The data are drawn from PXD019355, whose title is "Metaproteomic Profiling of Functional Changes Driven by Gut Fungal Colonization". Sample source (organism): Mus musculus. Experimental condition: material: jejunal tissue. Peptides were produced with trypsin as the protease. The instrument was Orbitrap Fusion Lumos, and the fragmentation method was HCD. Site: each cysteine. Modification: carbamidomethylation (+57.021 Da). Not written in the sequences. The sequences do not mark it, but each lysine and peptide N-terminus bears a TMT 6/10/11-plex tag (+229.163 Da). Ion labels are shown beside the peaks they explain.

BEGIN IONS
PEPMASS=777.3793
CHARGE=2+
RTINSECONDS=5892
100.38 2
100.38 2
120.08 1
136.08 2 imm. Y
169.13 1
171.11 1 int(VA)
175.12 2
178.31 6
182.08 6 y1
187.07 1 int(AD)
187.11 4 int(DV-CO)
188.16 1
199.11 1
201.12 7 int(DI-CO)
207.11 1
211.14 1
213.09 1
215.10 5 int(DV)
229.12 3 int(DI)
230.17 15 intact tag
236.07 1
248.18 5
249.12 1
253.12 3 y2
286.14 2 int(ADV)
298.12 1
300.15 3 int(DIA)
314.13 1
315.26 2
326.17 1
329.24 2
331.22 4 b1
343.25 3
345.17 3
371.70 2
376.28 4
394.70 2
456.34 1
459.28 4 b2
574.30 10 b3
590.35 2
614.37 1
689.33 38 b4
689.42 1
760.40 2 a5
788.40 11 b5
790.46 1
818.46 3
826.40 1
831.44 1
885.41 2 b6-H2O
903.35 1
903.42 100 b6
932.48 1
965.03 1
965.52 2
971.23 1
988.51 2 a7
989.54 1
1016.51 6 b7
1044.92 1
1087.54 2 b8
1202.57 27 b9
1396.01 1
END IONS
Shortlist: {"TQDDVDIADVAY": 0.99}
PTMs: only the fixed ones
Theoretical neutral mass: 1552.7460 Da
Explained intensity: 79%
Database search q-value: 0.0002
Termini: one end was not made by the enzyme